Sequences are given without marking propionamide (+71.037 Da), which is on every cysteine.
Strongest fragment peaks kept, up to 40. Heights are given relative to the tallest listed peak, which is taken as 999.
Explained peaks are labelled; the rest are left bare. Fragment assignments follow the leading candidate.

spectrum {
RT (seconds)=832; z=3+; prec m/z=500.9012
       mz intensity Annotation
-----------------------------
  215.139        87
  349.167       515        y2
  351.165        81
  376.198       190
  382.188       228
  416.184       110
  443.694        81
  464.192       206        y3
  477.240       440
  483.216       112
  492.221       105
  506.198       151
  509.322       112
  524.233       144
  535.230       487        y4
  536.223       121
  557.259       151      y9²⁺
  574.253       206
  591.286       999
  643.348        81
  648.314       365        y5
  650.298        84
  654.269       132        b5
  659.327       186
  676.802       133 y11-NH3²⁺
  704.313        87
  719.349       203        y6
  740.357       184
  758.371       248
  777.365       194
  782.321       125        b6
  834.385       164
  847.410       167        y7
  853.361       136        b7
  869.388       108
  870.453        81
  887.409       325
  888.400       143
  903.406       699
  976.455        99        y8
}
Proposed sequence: MQQHEQALADCR
P(correct): 99%
Share of listed intensity explained: 32% | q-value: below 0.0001 | Neutral mass: 1499.682 Da

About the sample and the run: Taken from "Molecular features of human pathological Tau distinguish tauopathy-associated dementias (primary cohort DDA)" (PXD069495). Taxon: Homo sapiens. Sample details: material: cerebral cortex; clinical group: chronic traumatic encephalopathy; extract: sarkosyl-insoluble fraction. Peptides were produced with trypsin as the protease. For these measurements the instrument was timsTOF Pro.